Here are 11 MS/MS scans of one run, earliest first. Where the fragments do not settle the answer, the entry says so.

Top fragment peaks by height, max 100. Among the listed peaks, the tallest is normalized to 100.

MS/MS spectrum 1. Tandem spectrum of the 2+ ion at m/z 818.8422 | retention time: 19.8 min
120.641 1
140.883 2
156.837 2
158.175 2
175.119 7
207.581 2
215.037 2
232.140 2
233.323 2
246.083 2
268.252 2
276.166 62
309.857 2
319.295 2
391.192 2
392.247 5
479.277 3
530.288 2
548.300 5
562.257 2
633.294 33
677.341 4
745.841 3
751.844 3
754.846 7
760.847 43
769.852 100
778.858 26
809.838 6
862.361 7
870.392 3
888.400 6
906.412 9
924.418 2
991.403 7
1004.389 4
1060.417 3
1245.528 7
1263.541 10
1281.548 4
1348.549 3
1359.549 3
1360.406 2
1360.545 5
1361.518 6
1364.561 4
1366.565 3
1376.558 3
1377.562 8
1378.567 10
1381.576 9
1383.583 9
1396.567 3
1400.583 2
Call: [+304.2071]-SSS[+79.9663]EGGDAGNDTR (very strong)
Error: +0.0 ppm; Intensity explained: 59%; Measured neutral mass: 1635.670 Da
Labelled peaks: 175.119 = y1, 276.166 = y2, 391.192 = y3, 392.247 = b1, 479.277 = b2, 548.300 = b3-H3PO4, 562.257 = y5, 633.294 = y6, 677.341 = b4-H3PO4, 769.852 = p-H3PO4++, 809.838 = p-H2O++, 862.361 = y9, 906.412 = b7-H3PO4, 991.403 = y10, 1004.389 = b7, 1060.417 = y11-H3PO4, 1263.541 = b11-H3PO4, 1361.518 = b11

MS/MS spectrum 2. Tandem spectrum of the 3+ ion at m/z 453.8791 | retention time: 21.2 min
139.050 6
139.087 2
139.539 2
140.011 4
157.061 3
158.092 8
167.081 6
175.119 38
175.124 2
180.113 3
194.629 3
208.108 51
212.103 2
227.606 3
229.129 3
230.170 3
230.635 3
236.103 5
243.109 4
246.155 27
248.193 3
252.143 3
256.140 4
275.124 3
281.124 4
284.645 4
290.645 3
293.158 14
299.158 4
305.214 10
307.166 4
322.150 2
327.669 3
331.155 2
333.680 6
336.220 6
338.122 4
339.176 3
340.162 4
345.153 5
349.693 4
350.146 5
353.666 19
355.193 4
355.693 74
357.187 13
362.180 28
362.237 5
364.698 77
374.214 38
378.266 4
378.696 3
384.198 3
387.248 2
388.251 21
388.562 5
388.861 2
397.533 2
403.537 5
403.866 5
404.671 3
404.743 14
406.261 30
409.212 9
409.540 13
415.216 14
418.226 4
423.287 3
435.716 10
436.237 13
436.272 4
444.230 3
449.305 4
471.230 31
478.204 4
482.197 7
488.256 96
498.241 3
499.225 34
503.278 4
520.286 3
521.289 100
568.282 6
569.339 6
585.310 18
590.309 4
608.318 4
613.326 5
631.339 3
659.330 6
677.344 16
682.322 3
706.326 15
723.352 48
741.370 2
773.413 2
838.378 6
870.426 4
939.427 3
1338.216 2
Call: [+304.2071]-TDSS[+79.9663]PNQAR (very strong)
Error: +0.2 ppm; Intensity explained: 42%; Measured neutral mass: 1358.615 Da
Labelled peaks: 158.092 = y1-NH3, 175.119 = y1, 212.103 = internal PN, 229.129 = y2-NH3, 243.109 = internal NQ, 246.155 = y2, 284.645 = y5-NH3++, 293.158 = y5++, 305.214 = tag ion, 327.669 = y6-H3PO4++, 340.162 = internal PNQ, 357.187 = y3-NH3, 374.214 = y3, 378.266 = a1, 406.261 = b1, 471.230 = y4-NH3, 488.256 = y4, 503.278 = b2-H2O, 521.289 = b2, 568.282 = y5-NH3, 585.310 = y5, 590.309 = b3-H2O, 608.318 = b3, 677.344 = b4-H3PO4

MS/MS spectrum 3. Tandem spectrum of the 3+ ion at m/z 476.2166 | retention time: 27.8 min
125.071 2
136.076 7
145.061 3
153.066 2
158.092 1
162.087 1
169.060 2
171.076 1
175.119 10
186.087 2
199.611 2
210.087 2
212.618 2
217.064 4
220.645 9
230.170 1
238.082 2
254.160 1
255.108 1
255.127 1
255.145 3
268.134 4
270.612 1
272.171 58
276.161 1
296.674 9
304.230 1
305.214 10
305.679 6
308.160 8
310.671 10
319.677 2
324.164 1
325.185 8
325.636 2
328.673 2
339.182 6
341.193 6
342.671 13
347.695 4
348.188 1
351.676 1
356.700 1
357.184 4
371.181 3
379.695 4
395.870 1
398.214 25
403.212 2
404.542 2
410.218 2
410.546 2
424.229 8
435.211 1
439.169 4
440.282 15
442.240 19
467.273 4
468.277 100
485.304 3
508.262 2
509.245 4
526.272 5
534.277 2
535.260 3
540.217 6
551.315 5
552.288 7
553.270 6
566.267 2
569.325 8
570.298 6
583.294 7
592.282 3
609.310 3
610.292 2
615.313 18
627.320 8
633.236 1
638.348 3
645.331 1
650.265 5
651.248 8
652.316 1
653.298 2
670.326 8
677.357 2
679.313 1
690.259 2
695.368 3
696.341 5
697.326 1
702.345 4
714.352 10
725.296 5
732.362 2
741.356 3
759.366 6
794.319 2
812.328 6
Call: [+304.2071]-YM[+15.9949]SGQTS[+79.9663]PR (very strong)
Error: -0.3 ppm; Intensity explained: 58%; Measured neutral mass: 1425.628 Da
Labelled peaks: 136.076 = immonium Y, 145.061 = internal SG, 158.092 = y1-NH3, 175.119 = y1, 186.087 = internal GQ, 254.160 = y2-H2O, 255.145 = y2-NH3, 270.612 = y4++, 272.171 = y2, 305.214 = tag ion, 325.636 = y5-H2O++, 341.193 = y3-H3PO4, 439.169 = y3, 440.282 = a1, 442.240 = y4-H3PO4, 468.277 = b1, 540.217 = y4, 551.315 = b2-CH4SO, 570.298 = y5-H3PO4, 615.313 = b2, 627.320 = y6-H3PO4, 638.348 = b3-CH4SO, 650.265 = y5-H2O, 651.248 = y5-NH3, 695.368 = b4-CH4SO, 702.345 = b3, 714.352 = y7-H3PO4, 725.296 = y6, 741.356 = b4-H2O, 759.366 = b4, 794.319 = y7-H2O, 812.328 = y7

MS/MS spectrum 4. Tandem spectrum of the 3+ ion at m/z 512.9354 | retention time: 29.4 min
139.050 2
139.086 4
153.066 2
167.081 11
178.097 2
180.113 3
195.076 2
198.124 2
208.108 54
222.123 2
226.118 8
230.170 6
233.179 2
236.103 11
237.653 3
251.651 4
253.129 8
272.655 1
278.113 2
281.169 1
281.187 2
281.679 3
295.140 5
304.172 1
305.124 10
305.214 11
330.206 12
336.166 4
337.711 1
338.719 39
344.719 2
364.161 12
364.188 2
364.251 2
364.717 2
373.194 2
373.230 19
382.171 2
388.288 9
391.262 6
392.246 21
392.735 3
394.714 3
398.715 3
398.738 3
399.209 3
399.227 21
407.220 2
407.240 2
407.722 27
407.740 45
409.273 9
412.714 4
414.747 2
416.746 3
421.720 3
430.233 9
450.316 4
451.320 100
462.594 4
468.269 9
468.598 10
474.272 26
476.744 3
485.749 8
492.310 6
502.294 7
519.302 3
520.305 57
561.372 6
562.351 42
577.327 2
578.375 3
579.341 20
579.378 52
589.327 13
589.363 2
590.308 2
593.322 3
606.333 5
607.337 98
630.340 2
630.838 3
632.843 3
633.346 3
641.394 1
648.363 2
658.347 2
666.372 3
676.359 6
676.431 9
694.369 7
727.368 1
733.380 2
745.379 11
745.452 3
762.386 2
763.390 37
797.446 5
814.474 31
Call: [+304.2071]-SQSSS[+79.9663]PQK[+304.2071] (very strong)
Error: +0.1 ppm; Intensity explained: 56%; Measured neutral mass: 1535.784 Da
Labelled peaks: 198.124 = internal PQ-CO, 226.118 = internal PQ, 281.679 = y2-NH3++, 305.214 = tag ion, 330.206 = y3-NH3++, 338.719 = y3++, 364.251 = a1, 373.230 = y4-H3PO4++, 392.246 = b1, 416.746 = y5-H3PO4++, 451.320 = y1, 492.310 = a2, 502.294 = b2-H2O, 520.305 = b2, 561.372 = y2-H2O, 562.351 = y2-NH3, 579.341 = a3, 579.378 = y2, 589.327 = b3-H2O, 590.308 = b3-NH3, 607.337 = b3, 666.372 = a4, 676.359 = b4-H2O, 676.431 = y3, 694.369 = b4, 745.452 = y4-H3PO4, 763.390 = b5-H3PO4

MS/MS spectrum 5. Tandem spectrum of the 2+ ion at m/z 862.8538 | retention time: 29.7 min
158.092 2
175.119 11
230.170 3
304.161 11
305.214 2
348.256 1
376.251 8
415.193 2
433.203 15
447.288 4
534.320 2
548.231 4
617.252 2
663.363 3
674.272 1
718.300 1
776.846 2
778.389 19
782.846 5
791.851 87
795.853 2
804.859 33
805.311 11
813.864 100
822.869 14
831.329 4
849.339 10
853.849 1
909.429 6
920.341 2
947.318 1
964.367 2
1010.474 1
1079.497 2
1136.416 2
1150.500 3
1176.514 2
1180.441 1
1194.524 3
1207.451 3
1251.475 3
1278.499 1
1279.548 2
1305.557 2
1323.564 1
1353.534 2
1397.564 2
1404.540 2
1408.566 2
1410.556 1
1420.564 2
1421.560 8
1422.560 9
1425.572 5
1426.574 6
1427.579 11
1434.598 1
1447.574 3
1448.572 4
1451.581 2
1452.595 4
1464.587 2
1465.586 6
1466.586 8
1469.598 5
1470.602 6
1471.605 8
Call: [+304.2071]-AASEDMTS[+79.9663]DEER (very strong)
Error: -0.1 ppm; Intensity explained: 44%; Measured neutral mass: 1723.693 Da
Labelled peaks: 158.092 = y1-NH3, 175.119 = y1, 304.161 = y2, 305.214 = tag ion, 348.256 = a1, 376.251 = b1, 415.193 = y3-H2O, 433.203 = y3, 447.288 = b2, 534.320 = b3, 548.231 = y4, 617.252 = y5-H3PO4, 663.363 = b4, 718.300 = y6-H3PO4, 778.389 = b5, 813.864 = p-H3PO4++, 849.339 = y7-H3PO4, 853.849 = p-H2O++, 909.429 = b6, 947.318 = y7, 964.367 = y8-H3PO4, 1010.474 = b7, 1079.497 = b8-H3PO4, 1180.441 = y10-H3PO4, 1194.524 = b9-H3PO4, 1251.475 = y11-H3PO4, 1323.564 = b10-H3PO4

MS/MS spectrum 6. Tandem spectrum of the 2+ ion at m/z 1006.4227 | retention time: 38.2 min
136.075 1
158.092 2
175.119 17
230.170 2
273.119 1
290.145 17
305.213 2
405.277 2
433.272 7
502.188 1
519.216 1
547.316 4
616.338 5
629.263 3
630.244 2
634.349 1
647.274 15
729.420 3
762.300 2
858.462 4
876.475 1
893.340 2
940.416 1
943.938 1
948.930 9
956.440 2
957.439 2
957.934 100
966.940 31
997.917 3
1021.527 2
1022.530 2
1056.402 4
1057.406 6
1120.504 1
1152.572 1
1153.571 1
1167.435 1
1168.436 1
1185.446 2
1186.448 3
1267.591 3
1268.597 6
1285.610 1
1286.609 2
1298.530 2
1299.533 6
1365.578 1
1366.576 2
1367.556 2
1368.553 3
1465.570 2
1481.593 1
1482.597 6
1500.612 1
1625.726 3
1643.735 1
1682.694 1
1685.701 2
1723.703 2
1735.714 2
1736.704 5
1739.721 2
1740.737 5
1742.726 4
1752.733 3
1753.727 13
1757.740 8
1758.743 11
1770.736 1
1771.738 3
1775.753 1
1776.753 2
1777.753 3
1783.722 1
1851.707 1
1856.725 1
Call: [+304.2071]-QNS[+79.9663]LEYMDQNDDR (very strong)
Error: -0.3 ppm; Intensity explained: 34%; Measured neutral mass: 2010.831 Da
Labelled peaks: 136.075 = immonium Y, 158.092 = y1-NH3, 175.119 = y1, 273.119 = y2-NH3, 290.145 = y2, 305.213 = tag ion, 405.277 = a1, 433.272 = b1, 502.188 = y4-NH3, 519.216 = y4, 547.316 = b2, 616.338 = b3-H3PO4, 629.263 = y5-H2O, 630.244 = y5-NH3, 647.274 = y5, 729.420 = b4-H3PO4, 762.300 = y6, 858.462 = b5-H3PO4, 893.340 = y7, 956.440 = b5, 957.439 = p-H3PO4++, 997.917 = p-NH3++, 1021.527 = b6-H3PO4, 1022.530 = b6-H3PO4 isotope, 1056.402 = y8, 1057.406 = y8 isotope, 1152.572 = b7-H3PO4, 1153.571 = b7-H3PO4 isotope, 1167.435 = y9-H2O, 1168.436 = y9-H2O isotope, 1185.446 = y9, 1267.591 = b8-H3PO4, 1298.530 = y10, 1365.578 = b8, 1366.576 = b8 isotope, 1367.556 = y11-H3PO4, 1481.593 = y12-H3PO4

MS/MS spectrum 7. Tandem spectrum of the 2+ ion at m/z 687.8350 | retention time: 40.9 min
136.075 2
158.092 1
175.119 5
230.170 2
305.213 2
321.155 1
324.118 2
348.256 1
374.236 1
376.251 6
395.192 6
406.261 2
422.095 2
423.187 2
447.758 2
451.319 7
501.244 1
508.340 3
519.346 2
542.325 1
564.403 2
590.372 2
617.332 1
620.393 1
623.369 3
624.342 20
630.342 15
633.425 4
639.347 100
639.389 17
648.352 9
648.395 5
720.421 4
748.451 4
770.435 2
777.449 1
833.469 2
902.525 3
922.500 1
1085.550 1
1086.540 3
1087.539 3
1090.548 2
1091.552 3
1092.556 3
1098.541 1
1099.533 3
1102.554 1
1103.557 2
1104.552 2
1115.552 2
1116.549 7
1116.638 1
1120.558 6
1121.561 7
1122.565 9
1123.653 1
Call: [+304.2071]-TITS[+79.9663]SYYR (weak); alternatively [+304.2071]-TITSS[+79.9663]YYR (weak)
Positional isomers that this scan does not fully resolve.
Measured neutral mass: 1373.655 Da
Labelled peaks (best match): 136.075 = immonium Y, 158.092 = y1-NH3, 175.119 = y1, 305.213 = tag ion, 321.155 = y2-NH3, 406.261 = b1, 501.244 = y3, 519.346 = b2, 620.393 = b3

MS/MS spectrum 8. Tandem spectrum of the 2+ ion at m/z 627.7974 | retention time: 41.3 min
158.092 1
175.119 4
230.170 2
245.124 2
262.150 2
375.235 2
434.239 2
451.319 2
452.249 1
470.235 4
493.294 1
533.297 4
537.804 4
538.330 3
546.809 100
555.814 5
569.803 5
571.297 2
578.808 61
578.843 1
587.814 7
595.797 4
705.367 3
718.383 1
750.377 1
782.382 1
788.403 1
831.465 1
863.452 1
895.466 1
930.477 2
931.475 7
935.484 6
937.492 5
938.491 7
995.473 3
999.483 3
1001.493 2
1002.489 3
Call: [+304.2071]-M[+15.9949]GFGS[+79.9663]ISR (strong)
Error: +0.2 ppm; Intensity explained: 31%; Measured neutral mass: 1253.580 Da
Labelled peaks: 158.092 = y1-NH3, 175.119 = y1, 245.124 = y2-NH3, 262.150 = y2, 375.235 = y3, 452.249 = b1, 578.808 = p-H3PO4++, 595.797 = p-CH4SO++, 705.367 = y7-H3PO4, 782.382 = b5-H3PO4, 895.466 = b6-H3PO4

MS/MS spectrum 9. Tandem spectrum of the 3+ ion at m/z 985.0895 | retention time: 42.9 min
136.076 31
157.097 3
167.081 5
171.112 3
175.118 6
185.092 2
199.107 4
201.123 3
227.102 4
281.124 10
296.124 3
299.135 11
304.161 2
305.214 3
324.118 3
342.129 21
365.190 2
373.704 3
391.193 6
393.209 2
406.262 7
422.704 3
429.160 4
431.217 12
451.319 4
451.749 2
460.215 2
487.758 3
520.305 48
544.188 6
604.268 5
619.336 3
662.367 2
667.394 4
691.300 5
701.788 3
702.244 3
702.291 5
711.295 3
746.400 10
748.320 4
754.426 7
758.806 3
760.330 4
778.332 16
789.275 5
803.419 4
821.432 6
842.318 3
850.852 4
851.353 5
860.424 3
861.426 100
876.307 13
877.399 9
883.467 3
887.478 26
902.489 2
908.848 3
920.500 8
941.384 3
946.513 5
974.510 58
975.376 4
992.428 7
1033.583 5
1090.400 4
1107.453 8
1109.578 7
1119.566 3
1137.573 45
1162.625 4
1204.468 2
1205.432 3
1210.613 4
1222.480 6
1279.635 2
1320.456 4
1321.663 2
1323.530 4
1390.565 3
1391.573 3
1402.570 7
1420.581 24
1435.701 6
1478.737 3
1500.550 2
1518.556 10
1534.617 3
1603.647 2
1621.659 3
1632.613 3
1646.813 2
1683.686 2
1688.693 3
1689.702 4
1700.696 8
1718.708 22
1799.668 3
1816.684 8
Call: [+304.2071]-TNPEDIYPSNPTDDDVSSGSS[+79.9663]SER (moderate); alternatively [+304.2071]-TNPEDIYPSNPTDDDVSSGS[+79.9663]SSER (very weak)
Positional isomers that this scan does not fully resolve.
Measured neutral mass: 2952.247 Da
Labelled peaks (best match): 136.076 = immonium Y, 157.097 = internal PS-CO, 167.081 = internal PS-H2O, 171.112 = internal PT-CO, 175.118 = y1, 185.092 = internal PS, 199.107 = internal PT, 227.102 = internal PE, 281.124 = internal PSN-H2O, 299.135 = internal PSN, 304.161 = y2, 305.214 = tag ion, 324.118 = internal PED-H2O, 342.129 = internal PED, 391.193 = y3, 406.262 = b1, 429.160 = internal PTDD, 460.215 = y4-H3PO4, 520.305 = b2, 544.188 = internal PTDDD, 604.268 = y6-H3PO4, 691.300 = y7-H3PO4, 702.244 = y6, 746.400 = b4, 778.332 = y8-H3PO4, 789.275 = y7, 861.426 = b5, 876.307 = y8, 877.399 = y9-H3PO4, 908.848 = y17++, 941.384 = y18-H3PO4++, 946.513 = a6, 974.510 = b6, 975.376 = y9, 992.428 = y10-H3PO4, 1090.400 = y10, 1107.453 = y11-H3PO4, 1109.578 = a7, 1119.566 = b7-H2O, 1137.573 = b7, 1205.432 = y11, 1222.480 = y12-H3PO4, 1320.456 = y12, 1321.663 = b9, 1323.530 = y13-H3PO4, 1420.581 = y14-H3PO4, 1435.701 = b10, 1500.550 = y14-H2O, 1518.556 = y14, 1534.617 = y15-H3PO4, 1621.659 = y16-H3PO4, 1632.613 = y15, 1718.708 = y17-H3PO4, 1799.668 = y17-NH3, 1816.684 = y17

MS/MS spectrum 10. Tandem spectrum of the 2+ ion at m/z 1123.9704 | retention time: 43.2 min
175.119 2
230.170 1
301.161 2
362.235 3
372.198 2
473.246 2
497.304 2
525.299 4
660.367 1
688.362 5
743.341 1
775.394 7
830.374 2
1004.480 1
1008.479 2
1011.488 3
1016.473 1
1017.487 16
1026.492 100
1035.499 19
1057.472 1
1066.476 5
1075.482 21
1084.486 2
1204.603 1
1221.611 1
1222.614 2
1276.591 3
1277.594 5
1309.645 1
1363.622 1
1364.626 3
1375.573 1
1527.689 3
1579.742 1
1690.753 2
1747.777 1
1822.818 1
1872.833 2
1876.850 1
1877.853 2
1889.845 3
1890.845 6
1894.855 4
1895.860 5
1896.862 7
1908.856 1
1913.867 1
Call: [+304.2071]-GYYSPYSVS[+79.9663]GSGSTAGS[+79.9663]R (very weak); alternatively [+304.2071]-GYYSPYSVSGS[+79.9663]GSTAGS[+79.9663]R (very weak); alternatively [+304.2071]-GYYSPYSVSGSGS[+79.9663]TAGS[+79.9663]R (very weak)
Positional isomers that this scan does not fully resolve.
Measured neutral mass: 2245.926 Da
Labelled peaks (best match): 175.119 = y1, 301.161 = y3-H3PO4, 362.235 = b1, 372.198 = y4-H3PO4, 473.246 = y5-H3PO4, 497.304 = a2, 525.299 = b2, 660.367 = a3, 688.362 = b3, 775.394 = b4, 1221.611 = b8

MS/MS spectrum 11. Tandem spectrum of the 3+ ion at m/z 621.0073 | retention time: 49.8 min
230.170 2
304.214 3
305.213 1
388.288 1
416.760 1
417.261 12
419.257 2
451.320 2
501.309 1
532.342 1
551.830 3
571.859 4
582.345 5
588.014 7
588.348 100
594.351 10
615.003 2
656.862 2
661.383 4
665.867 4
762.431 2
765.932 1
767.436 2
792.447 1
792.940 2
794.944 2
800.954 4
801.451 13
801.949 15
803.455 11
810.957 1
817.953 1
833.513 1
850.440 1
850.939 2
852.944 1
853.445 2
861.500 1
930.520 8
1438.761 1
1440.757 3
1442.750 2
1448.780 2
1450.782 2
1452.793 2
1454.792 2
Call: [+304.2071]-NLETVS[+79.9663]PERK[+304.2071] (very strong)
Error: -0.1 ppm; Intensity explained: 58%; Measured neutral mass: 1860.000 Da
Labelled peaks: 304.214 = y2++, 305.213 = tag ion, 417.261 = y4++, 419.257 = b1, 451.320 = y1, 501.309 = y6-H3PO4++, 532.342 = b2, 551.830 = y7-H3PO4++, 588.348 = p-H3PO4+++, 615.003 = p-H2O+++, 656.862 = b9-H3PO4++, 661.383 = b3, 762.431 = b4, 833.513 = y4, 861.500 = b5, 930.520 = b6-H3PO4, 1442.750 = y9

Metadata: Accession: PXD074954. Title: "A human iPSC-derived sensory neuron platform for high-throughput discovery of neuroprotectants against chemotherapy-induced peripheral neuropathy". The sample comes from Homo sapiens. The study builds a human iPSC-derived sensory neuron model of paclitaxel-induced axon degeneration and screens kinase inhibitors for neuroprotection, identifying STE20 kinases (MAP4K4, MINK1, TNIK) as targets. This dataset holds the 24 high-pH reversed-phase fractions of one TMTpro 18plex phosphoproteome multiplex, in which the compared conditions are mixed within each run. SDS lysis, reduction/alkylation, methanol/chloroform precipitation, Lys-C/trypsin digestion, Fe-NTA phosphopeptide enrichment, TMTpro 18plex labelling, high-pH reversed-phase fractionation into 24 fractions, LC-MS/MS on Orbitrap Ascend. Sample conditions: run type: fraction series; extract: Fe-NTA phosphopeptide enrichment; fraction: 18. Proteins were cut into peptides with trypsin. Acquisition: HCD on Orbitrap Ascend.